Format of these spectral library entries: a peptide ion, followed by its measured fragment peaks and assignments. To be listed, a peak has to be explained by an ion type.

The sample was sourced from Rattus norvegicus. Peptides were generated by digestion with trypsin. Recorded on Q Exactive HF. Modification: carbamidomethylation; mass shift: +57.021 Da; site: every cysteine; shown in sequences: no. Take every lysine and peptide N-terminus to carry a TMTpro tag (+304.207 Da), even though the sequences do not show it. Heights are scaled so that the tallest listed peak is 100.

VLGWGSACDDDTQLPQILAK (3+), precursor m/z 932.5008
159.09 3 imm(W)
198.12 6 int PQ-28
214.16 3 int QL-28
217.08 3 int DT
226.12 42 int PQ
230.11 4 int TQ
231.06 2 int DD
242.15 3 int QL
276.06 3 int CD
305.21 7 tag ion
339.20 24 int QLP
376.29 5 a1
391.09 5 int CDD
404.28 25 b1
447.14 3 int DDDT
451.32 44 y1
452.29 7 int LPQI
462.13 2 int ACDD
506.12 8 int CDDD
517.37 22 b2
522.36 55 y2
523.32 2 int PQILA
574.39 17 b3
635.44 58 y3
732.47 11 a4
748.53 32 y4
760.47 33 b4
817.49 20 b5
859.56 4 y5-17
876.52 2 a6
876.59 7 y5
886.51 7 b6-18
904.52 25 b6
947.57 3 a7
956.61 3 y6-17
957.55 12 b7-18
973.64 100 y6
975.56 32 b7
1086.72 7 y7
1107.59 3 a8
1135.59 13 b8
1250.62 10 b9
1365.64 8 b10
1462.66 2 b11-18
1480.67 9 b11
1563.71 7 b12-18
1581.72 17 b12
1681.77 2 a13
1691.76 6 b13-18
1709.76 8 b13
1804.85 3 b14-18
1822.86 14 b14
ID confidence: 0.99

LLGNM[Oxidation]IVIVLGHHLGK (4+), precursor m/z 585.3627
110.07 44 imm(H)
172.07 5 int GN
185.16 11 int IV-28
213.16 11 int IV
223.16 3 int HL-28
251.15 4 int HL
275.13 3 int HH
285.16 3 int LGN
305.21 10 tag ion
308.17 5 int LGH
312.23 3 int VIV
332.15 3 int GHH
390.30 5 a1
407.24 4 int VLGH
418.30 26 b1
445.23 5 int LGHH
448.28 4 y5^2
451.32 27 y1
508.34 54 y2
531.38 24 b2
588.40 33 b3
621.43 44 y3
674.45 6 a4
702.45 100 b4
758.49 58 y4
785.48 23 b5-64
831.47 5 b5-18
849.48 17 b5
952.57 16 y6
962.57 3 b6
1065.65 29 y7
ID confidence: 0.99

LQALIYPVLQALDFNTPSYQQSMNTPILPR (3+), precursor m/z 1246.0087
120.08 3 imm(F)
136.08 9 imm(Y)
169.13 5 int PV-28
175.12 5 y1
197.13 7 int PV
200.10 2 int QA
216.10 5 int NT
242.15 4 int LQ
255.15 3 y2-17
272.17 26 y2
310.21 5 int PVL
313.19 4 int QAL
360.19 3 int YPV
363.17 2 int FNT
385.26 11 y3
390.30 1 a1
418.30 7 b1
428.21 2 int QALD
438.27 9 int PVLQ
473.28 2 int IYPV
476.21 3 int PSYQ
478.19 2 int DFNT
509.31 6 int PVLQA
546.36 7 b2
589.40 1 a3
595.39 33 y5
604.27 2 int PSYQQ
617.39 20 b3
622.39 2 int PVLQAL
696.44 7 y6
702.48 4 a4
730.48 52 b4
810.48 9 y7
815.57 4 a5
843.56 96 b5
941.52 6 y8
978.63 7 a6
1006.63 100 b6
1028.56 14 y9
1103.68 6 b7
1139.59 2 y10-17
1156.61 13 y10
1202.75 20 b8
1284.67 12 y11
1315.83 12 b9
1443.89 5 b10
1447.74 6 y12
1514.93 17 b11
1534.77 6 y13
1614.80 6 y14-17
1628.01 2 b12
1631.82 68 y14
1714.86 3 y15-18
1732.87 10 y15
1743.04 3 b13
1829.89 4 y16-17
1846.91 8 y16
1872.09 28 b14-18
1976.96 2 y17-17
1993.99 4 y17
2091.99 2 y18-17
2109.01 4 y18
ID confidence: 0.99

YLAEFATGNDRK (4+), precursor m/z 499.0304
120.08 35 imm(F)
155.08 3 int AT-18
157.13 2 int LA-28
173.09 11 int AT
185.13 2 int LA
191.12 4 int FA-28
201.09 12 int AE
219.11 2 int FA
249.12 4 int EF-28
259.11 1 int EF-18
277.12 1 int EF
304.21 11 y2^2
330.15 1 int AEF-18
348.16 2 int AEF
440.28 100 a1
451.32 5 y1
553.37 33 a2
581.36 63 b2
590.40 2 y2-17
597.83 2 y8-18^2
624.40 5 a3
652.40 25 b3
705.42 1 y3-17
753.45 3 a4
781.44 13 b4
836.49 1 y4
876.49 3 y5-17
893.51 15 y5
977.53 3 y6-17
994.56 39 y6
1047.58 6 y7-18
1065.60 51 y7
1195.65 2 y8-17
1212.67 57 y8
1323.70 9 y9-18
1341.71 28 y9
1394.73 2 y10-18
1412.75 21 y10
ID confidence: 0.99

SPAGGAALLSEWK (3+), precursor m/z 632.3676
159.09 10 imm(W)
186.09 4 int AGG
305.21 11 tag ion
392.25 11 b1
451.32 55 y1
560.34 8 b3
617.36 6 b4
620.37 4 y2-17
637.40 58 y2
674.38 100 b5
717.42 3 a6
745.42 39 b6
766.44 5 y3
788.46 3 a7
816.45 32 b7
853.47 11 y4
929.54 6 b8
ID confidence: 0.99

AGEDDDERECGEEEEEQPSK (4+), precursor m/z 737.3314
157.10 2 int PS-28
185.09 1 int PS
187.07 1 int GE
231.10 2 int EE-28
240.10 5 int EQ-18
241.08 12 int EE-18
258.11 3 int EQ
259.09 7 int EE
305.22 2 tag ion
376.25 4 b1
451.32 16 y1
520.34 2 y2-18
538.35 33 y2
562.32 3 b3
617.39 2 y3-18
635.40 100 y3
677.34 5 b4
745.45 7 y4-18
746.44 7 y4-17
760.81 1 b11-18^2
763.46 1 y4
792.37 5 b5
907.40 12 b6
1018.90 2 b15-18^2
1036.44 2 b7
1192.54 4 b8
1293.59 2 a9
1321.58 5 b9
1453.62 3 a10
1463.60 2 b10-18
1481.61 12 b10
1510.64 2 a11
1538.63 11 b11
1639.68 7 a12
1649.66 2 b12-18
1667.68 39 b12
1768.72 12 a13
1778.71 4 b13-18
1796.72 49 b13
1897.77 13 a14
1907.75 3 b14-18
1925.76 60 b14
2026.81 14 a15
2054.80 51 b15
2155.85 12 a16
2165.84 3 b16-18
2183.85 33 b16
2283.91 6 a17
2311.91 13 b17
ID confidence: 0.99